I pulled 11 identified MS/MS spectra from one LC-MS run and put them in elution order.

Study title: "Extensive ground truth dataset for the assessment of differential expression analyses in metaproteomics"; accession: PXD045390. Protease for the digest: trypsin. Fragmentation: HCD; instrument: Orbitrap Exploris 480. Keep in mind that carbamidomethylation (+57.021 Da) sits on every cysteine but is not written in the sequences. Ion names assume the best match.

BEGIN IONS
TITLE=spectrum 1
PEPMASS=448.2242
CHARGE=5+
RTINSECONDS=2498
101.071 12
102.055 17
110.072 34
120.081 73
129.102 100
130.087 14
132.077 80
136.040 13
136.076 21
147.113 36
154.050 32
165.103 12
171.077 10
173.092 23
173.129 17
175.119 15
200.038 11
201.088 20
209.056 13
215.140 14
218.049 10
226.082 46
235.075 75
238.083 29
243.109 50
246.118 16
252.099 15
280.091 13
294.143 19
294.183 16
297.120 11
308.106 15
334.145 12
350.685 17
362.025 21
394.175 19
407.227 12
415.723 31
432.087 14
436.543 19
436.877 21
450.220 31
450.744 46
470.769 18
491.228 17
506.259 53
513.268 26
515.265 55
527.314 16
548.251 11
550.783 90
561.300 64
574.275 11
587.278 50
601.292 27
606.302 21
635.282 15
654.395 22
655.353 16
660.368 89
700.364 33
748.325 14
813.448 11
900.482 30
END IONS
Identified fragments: 110.072: imm. H; 120.081: imm. F; 129.102: y1-H2O; 130.087: y1-NH3; 147.113: y1; 173.092: b2; 246.118: y4++; 394.175: y3; 491.228: y4; 513.268: b5; 548.251: y5; 635.282: y6
Leading candidate: TAKPDIRPHNTHFSSGPCSK
Chance of being right: 90%
Intensity explained: 21%; Bond coverage: 7 of 19; Observed mass: 2236.085 Da; Order not shown by the fragments: T1-A2, K3-D5, I6-S14, C18-S19
Apparently also in the isolation window: NQAESLIHSSEK/3 at m/z 448.23, with 243.109: b2; 450.220: y4; 587.278: y5; 700.364: y6; 813.448: y7; 900.482: y8

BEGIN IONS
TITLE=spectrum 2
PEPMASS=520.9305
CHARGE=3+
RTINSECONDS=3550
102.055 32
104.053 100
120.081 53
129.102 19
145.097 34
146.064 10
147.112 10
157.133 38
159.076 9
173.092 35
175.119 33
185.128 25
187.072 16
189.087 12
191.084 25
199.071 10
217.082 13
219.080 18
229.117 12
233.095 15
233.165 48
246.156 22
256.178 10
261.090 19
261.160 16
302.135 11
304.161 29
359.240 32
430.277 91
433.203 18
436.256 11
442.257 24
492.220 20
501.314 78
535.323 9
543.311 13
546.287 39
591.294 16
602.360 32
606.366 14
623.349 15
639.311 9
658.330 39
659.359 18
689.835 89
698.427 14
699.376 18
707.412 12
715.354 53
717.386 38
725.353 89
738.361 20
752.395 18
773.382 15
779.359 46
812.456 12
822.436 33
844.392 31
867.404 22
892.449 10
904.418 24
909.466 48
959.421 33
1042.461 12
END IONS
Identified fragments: 102.055: imm. E; 120.081: b2-NH3++; 175.119: y1; 246.156: y2; 256.178: b2; 359.240: y3; 430.277: y4; 442.257: b3; 501.314: y5; 602.360: y6; 658.330: b5; 699.376: y7-H2O; 715.354: b6; 717.386: y7; 844.392: b7; 959.421: b8; 1042.461: b9-H2O
Leading candidate: RVWTDGEDTAALAR
Chance of being right: 99%
Intensity explained: 35%; Bond coverage: 11 of 13; Source protein: Fumarate hydratase class I (fumA, Q1MFT1); Observed mass: 1559.770 Da; Order not shown by the fragments: R1-V2, T4-D5
Apparently also in the isolation window: TAEFVGMER/2 at m/z 520.25, with 173.092: b2; 302.135: b3; 304.161: y2; 492.220: y4; 591.294: y5; 738.361: y6; 867.404: y7

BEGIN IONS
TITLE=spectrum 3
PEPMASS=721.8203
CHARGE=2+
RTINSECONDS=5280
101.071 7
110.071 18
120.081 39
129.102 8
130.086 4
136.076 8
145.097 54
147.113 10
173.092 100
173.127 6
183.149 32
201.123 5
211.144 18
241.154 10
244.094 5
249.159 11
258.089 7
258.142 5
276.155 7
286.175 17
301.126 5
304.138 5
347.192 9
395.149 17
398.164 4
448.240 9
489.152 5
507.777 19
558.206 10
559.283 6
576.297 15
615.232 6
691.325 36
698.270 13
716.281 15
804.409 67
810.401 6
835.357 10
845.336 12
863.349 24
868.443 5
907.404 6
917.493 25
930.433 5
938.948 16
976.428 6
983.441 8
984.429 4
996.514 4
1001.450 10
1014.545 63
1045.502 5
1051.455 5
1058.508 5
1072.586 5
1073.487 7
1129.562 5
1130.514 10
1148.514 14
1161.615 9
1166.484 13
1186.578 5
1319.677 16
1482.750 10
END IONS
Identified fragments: 136.076: imm. Y; 249.159: a2; 907.404: y7; 976.428: y8-H2O; 1051.455: y9; 1166.484: y10
Leading candidate: LYDGSWSEWGSR
Chance of being right: 90%
Intensity explained: 5%; Bond coverage: 3 of 11; Observed mass: 1441.626 Da; Order not shown by the fragments: L1-Y2, G4-S5, W6-R12
Apparently also in the isolation window: TAIPCHYGTFPIIDQTAEK/3 at m/z 721.36, with 147.113: y1; 173.092: b2; 276.155: y2; 286.175: b3; 347.192: y3; 448.240: y4; 576.297: y5; 691.325: y6; 804.409: y7; 917.493: y8; 1001.450: b9; 1014.545: y9; 1148.514: b10; 1161.615: y10; 1319.677: y12; 1482.750: y13

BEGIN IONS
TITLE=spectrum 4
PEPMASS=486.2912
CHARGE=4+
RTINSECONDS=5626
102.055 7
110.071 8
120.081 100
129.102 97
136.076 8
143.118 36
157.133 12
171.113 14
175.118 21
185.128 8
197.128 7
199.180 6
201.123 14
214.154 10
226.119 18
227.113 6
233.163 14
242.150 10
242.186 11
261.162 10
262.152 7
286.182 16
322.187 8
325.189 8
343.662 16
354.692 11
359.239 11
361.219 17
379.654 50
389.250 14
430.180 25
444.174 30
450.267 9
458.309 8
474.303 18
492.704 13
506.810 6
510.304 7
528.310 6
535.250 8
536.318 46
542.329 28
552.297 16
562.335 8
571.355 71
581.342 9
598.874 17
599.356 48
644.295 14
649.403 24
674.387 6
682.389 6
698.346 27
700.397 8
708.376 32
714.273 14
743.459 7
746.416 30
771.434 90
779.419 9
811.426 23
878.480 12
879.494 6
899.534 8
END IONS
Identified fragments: 102.055: imm. E; 120.081: imm. F; 175.118: y1; 242.150: internal LGA; 242.186: b2; 359.239: y3; 450.267: y8++; 458.309: y4; 506.810: y9++; 510.304: b6-H2O; 528.310: b6; 542.329: y10++; 571.355: a7; 581.342: b7-H2O; 598.874: y11++; 599.356: b7; 674.387: y6; 746.416: b8; 771.434: y7; 899.534: y8
Leading candidate: KLGAASAFLALKPSEVALR
Chance of being right: 99%
Intensity explained: 40%; Bond coverage: 12 of 18; Observed mass: 1941.136 Da; Order not shown by the fragments: K1-L2, G3-S6, S14-E15, A17-L18
Apparently also in the isolation window: DGGKPVSGILFLTR/3 at m/z 487.28, with 389.250: y3; 536.318: y4; 649.403: y5; 698.346: b8; 811.426: b9

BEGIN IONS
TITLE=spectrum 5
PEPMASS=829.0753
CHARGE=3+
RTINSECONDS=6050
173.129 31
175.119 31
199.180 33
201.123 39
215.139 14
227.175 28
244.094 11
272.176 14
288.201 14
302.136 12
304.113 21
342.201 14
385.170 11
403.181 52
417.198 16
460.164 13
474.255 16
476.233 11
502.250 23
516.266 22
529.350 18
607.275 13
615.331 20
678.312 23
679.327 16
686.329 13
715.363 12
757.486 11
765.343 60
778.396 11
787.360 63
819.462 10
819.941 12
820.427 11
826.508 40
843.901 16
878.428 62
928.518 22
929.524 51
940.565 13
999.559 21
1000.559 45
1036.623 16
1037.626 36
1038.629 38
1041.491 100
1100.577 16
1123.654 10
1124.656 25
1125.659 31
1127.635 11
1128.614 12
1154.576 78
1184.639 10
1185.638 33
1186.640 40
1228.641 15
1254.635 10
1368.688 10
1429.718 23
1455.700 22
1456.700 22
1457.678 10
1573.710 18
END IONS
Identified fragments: 175.119: y1; 460.164: b5; 686.329: b7; 787.360: y14++; 843.901: y15++; 1041.491: y9; 1573.710: y14
Leading candidate: ASDADILIIPGYTNSGPSHWQSR
Chance of being right: 90%
Intensity explained: 16%; Bond coverage: 6 of 22; Observed mass: 2484.204 Da; Order not shown by the fragments: A1-D5, P10-N14, S15-S22
Apparently also in the isolation window: VTSDVLYLSAMEEAK/2 at m/z 828.41, with 201.123: b2; 403.181: b4; 476.233: y4; 502.250: b5; 607.275: y5; 615.331: b6; 678.312: y6; 765.343: y7; 778.396: b7; 878.428: y8; 1154.576: y10; 1455.700: y13

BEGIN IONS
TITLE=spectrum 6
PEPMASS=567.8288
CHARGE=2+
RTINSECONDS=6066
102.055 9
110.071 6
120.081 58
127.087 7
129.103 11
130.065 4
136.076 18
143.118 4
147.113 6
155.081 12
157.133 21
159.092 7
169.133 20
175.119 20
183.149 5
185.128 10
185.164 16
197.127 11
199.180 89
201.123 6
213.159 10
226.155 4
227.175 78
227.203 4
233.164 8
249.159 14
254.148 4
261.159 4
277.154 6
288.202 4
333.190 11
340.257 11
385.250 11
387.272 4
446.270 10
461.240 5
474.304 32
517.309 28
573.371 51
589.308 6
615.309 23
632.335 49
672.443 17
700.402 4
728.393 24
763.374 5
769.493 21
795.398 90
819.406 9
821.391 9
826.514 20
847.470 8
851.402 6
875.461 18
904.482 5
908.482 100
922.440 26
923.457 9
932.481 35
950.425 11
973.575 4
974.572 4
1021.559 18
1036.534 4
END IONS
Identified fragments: 136.076: imm. Y; 157.133: internal AL-CO; 175.119: y1; 185.128: internal AL; 199.180: a2; 227.175: b2; 249.159: internal LY-CO; 277.154: internal LY; 333.190: y3; 340.257: b3; 446.270: y4; 517.309: y5; 615.309: y6-NH3; 632.335: y6; 795.398: y7; 908.482: y8; 1021.559: y9
Leading candidate: LLLYDALSAR
Chance of being right: 99%
Intensity explained: 51%; Bond coverage: 8 of 9; Observed mass: 1133.643 Da; Order not shown by the fragments: S8-A9
Apparently also in the isolation window: ISREEIFGPVVSVIR/3 at m/z 567.66, with 201.123: b2; 288.202: y2; 387.272: y3; 474.304: y4; 573.371: y5; 672.443: y6; 728.393: b6; 769.493: y7; 826.514: y8; 875.461: b7; 932.481: b8; 973.575: y9

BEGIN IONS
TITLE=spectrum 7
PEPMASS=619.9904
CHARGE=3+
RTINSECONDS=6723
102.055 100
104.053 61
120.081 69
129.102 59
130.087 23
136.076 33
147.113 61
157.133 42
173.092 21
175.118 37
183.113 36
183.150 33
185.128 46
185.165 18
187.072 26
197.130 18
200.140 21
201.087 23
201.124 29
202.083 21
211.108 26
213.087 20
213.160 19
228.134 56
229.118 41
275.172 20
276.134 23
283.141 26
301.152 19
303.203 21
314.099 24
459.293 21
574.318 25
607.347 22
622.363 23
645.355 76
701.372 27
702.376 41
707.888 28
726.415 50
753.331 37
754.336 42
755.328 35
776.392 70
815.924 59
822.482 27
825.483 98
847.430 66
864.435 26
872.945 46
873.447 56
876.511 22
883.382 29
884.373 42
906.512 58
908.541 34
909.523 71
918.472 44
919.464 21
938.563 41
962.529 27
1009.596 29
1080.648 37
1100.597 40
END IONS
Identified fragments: 102.055: imm. E; 120.081: imm. F; 129.102: y1-H2O; 130.087: y1-NH3; 147.113: y1; 200.140: a2; 211.108: b2-NH3; 228.134: b2; 303.203: y3; 607.347: y11++; 707.888: y13++; 815.924: y15++; 847.430: b16-H2O++; 864.435: y16-NH3++; 872.945: y16++; 873.447: y16++ iso1; 876.511: y8; 1100.597: y10
Leading candidate: INSENSLSHFEALLGVK
Chance of being right: 90%
Intensity explained: 33%; Bond coverage: 8 of 16; Source protein: Phasin domain-containing protein (RL0770, Q1ML89); Observed mass: 1856.949 Da; Order not shown by the fragments: S3-E4, N5-S6, S8-H9, F10-L14, G15-V16
Apparently also in the isolation window: VIDREIVLAAMADAIQK/3 at m/z 619.35, with 213.160: b2; 275.172: y2; 459.293: y4; 574.318: y5; 645.355: y6; 726.415: b6; 776.392: y7; 825.483: b7; 918.472: y9; 938.563: b8; 1009.596: b9

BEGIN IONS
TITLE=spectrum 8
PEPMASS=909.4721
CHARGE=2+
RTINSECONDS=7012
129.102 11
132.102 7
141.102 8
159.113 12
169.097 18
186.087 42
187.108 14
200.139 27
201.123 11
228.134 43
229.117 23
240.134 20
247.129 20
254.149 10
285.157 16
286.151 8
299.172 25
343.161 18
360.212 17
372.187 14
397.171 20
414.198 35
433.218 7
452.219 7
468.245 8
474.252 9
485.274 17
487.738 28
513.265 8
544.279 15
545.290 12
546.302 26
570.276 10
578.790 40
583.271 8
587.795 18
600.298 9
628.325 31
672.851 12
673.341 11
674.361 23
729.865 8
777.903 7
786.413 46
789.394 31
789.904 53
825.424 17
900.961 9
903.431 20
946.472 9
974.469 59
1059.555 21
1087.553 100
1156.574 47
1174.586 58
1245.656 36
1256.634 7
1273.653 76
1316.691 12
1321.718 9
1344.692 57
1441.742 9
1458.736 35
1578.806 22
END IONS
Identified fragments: 132.102: y1; 159.113: internal SV-CO; 169.097: internal SV-H2O; 186.087: internal NA; 187.108: internal SV; 200.139: internal NL-CO; 201.123: internal LS; 228.134: internal NL; 229.117: y2-H2O; 247.129: y2; 285.157: internal VAN; 286.151: b2; 299.172: internal NAL; 343.161: internal NLD; 360.212: y3; 372.187: internal SVAN; 414.198: internal DNAL; 433.218: b3; 474.252: y4; 487.738: b8++; 544.279: b9++; 545.290: y5; 546.302: b4; 578.790: b10-H2O++; 587.795: b10++; 628.325: b11-H2O++; 672.851: b12++; 674.361: b5; 729.865: b13++; 777.903: b14-NH3++; 786.413: b14++; 789.394: b6; 900.961: precursor-NH3++; 903.431: b7; 946.472: a8; 974.469: b8; 1059.555: a9; 1087.553: b9; 1156.574: b10-H2O; 1174.586: b10; 1245.656: a11; 1256.634: b11-NH3; 1273.653: b11; 1316.691: a12; 1344.692: b12; 1458.736: b13
Leading candidate: REFIQDNALSVANLDI
Chance of being right: 99%
Intensity explained: 82%; Bond coverage: 14 of 15; Observed mass: 1816.930 Da; Order not shown by the fragments: R1-E2

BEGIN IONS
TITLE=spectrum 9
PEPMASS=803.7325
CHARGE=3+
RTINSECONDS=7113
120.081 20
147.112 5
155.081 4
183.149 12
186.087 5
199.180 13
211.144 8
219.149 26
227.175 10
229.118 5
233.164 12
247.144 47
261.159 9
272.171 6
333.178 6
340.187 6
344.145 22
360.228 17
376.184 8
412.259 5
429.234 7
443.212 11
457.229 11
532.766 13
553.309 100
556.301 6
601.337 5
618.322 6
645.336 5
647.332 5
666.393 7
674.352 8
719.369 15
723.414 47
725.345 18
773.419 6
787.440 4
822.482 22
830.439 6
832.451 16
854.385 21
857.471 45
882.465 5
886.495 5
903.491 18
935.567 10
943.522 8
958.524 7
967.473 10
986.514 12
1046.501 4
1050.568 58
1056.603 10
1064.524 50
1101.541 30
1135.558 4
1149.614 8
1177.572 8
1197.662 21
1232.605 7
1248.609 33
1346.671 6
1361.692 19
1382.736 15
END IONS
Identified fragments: 120.081: imm. F; 147.112: y1; 333.178: y3; 532.766: y10++; 601.337: b6-H2O; 725.345: y7; 854.385: y8; 967.473: y9; 1046.501: y21++; 1064.524: y10; 1135.558: y11; 1177.572: b12; 1232.605: y12
Leading candidate: LGFSTIGLDSEGPAPLEGTFSGEK
Chance of being right: 90%
Intensity explained: 17%; Bond coverage: 9 of 23; Observed mass: 2408.176 Da; Order not shown by the fragments: L1-F3, S4-G12, G18-S21, G22-E23
Apparently also in the isolation window: IDDLVFAITSDAAVR/2 at m/z 803.43, with 229.118: b2; 344.145: b3; 457.229: b4; 618.322: y6; 719.369: y7; 832.451: y8; 903.491: y9

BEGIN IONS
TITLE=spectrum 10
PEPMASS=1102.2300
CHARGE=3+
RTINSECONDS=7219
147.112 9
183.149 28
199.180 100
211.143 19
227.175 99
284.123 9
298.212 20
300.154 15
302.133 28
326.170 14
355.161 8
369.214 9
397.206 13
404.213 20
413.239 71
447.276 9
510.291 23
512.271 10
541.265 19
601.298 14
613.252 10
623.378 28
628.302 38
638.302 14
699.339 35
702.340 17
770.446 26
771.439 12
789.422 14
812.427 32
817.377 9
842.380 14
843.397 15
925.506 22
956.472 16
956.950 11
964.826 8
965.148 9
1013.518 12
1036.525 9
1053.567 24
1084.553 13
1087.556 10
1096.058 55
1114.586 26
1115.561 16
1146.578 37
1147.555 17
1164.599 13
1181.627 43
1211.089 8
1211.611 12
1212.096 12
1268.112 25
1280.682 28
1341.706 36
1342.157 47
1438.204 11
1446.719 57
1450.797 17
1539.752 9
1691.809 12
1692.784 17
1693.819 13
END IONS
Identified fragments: 147.112: y1; 183.149: internal PI-CO; 199.180: a2; 211.143: internal PI; 227.175: b2; 284.123: internal ADP; 298.212: b3; 300.154: internal LAD; 326.170: internal DPI; 355.161: internal PQE; 397.206: internal LADP; 404.213: y4; 413.239: b4; 510.291: b5; 541.265: y5; 601.298: internal PIFNE; 623.378: b6; 628.302: y6; 699.339: y7; 702.340: internal PIFNET; 770.446: b7; 812.427: y8; 925.506: y9; 1013.518: b9; 1053.567: y10; 1096.058: y20++; 1114.586: b10; 1146.578: y21++; 1164.599: y11-NH3; 1181.627: y11; 1211.089: y22++; 1211.611: b11; 1268.112: y23++; 1280.682: y12; 1438.204: y26-NH3++; 1446.719: y26++; 1450.797: y14; 1539.752: y28++
Leading candidate: LLADPIFNETPQEEEQGLVQQLLASHGAEK
Chance of being right: 99%
Intensity explained: 73%; Bond coverage: 21 of 29; Observed mass: 3303.668 Da; Order not shown by the fragments: Q12-Q16, G17-L18, G27-E29

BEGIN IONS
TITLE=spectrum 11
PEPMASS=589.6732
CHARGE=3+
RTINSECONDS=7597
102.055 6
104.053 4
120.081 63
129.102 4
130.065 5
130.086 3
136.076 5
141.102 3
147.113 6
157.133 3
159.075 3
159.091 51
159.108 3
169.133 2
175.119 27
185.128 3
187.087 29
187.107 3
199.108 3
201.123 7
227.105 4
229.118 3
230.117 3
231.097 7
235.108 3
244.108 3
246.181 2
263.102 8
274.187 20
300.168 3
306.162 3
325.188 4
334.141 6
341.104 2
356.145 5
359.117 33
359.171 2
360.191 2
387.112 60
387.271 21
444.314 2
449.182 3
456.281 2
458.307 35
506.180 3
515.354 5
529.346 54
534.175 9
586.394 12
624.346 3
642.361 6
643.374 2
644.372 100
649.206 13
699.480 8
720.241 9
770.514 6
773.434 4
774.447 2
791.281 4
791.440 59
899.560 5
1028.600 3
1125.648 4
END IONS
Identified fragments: 102.055: imm. E; 129.102: y1-H2O; 130.086: y1-NH3; 147.113: y1; 159.091: imm. W; 300.168: b2; 444.314: y4; 515.354: y5; 586.394: y6; 624.346: b6-H2O; 642.361: b6; 699.480: y7; 770.514: y8; 899.560: y9; 1028.600: y10; 1125.648: y11
Leading candidate: LWGATLPEEALAALALK
Chance of being right: 90%
Intensity explained: 16%; Bond coverage: 10 of 16; Observed mass: 1765.998 Da; Order not shown by the fragments: L1-W2, G3-L6, L14-L16